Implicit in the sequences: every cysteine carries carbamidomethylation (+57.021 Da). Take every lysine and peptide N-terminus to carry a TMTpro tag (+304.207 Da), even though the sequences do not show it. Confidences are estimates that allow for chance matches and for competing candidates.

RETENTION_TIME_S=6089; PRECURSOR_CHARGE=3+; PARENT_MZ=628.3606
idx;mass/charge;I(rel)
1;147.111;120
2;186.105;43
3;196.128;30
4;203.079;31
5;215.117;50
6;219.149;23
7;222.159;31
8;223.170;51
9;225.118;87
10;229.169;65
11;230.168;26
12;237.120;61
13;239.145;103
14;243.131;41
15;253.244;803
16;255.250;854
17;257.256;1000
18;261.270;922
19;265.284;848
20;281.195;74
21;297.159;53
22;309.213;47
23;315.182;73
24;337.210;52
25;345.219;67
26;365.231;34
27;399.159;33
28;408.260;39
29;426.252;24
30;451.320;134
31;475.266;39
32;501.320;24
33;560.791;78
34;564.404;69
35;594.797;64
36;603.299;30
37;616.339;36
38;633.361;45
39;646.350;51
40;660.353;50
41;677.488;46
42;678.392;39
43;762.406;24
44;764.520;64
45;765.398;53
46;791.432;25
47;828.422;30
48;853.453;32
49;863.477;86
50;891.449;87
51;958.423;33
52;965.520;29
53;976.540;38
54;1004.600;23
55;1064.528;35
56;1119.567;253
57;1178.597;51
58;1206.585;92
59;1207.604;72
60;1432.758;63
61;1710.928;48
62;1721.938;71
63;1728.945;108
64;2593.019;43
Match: RGDEELDSLIK, probability 90%
Formula: C69[13C]14H141N17[15N]4O27 | Intensity explained: 13% | Backbone bonds with an ion: 7 of 10 | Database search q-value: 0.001 | Termini: one end was not made by the enzyme
Peak labels: 451.320 is y1; 564.404 is y2; 594.797 is b8-H2O^2; 616.339 is b3-NH3; 633.361 is b3; 677.488 is y3; 762.406 is b4; 764.520 is y4; 891.449 is b5; 1119.567 is b7; 1178.597 is a8; 1206.585 is b8; 1432.758 is b10

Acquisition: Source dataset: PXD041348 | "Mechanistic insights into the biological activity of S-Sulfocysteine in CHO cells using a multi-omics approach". The biological material was derived from Cricetulus griseus. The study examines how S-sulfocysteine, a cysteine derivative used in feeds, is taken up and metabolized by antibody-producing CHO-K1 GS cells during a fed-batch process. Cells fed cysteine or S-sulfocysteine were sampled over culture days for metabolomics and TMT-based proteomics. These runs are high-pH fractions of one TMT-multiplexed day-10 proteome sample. The sample: run type: fraction series; strain: CHO-K1 GS; material: cells; extract: tryptic peptides, high pH reversed-phase fraction; fraction: fraction 2. Protease: trypsin. Measured on timsTOF Pro.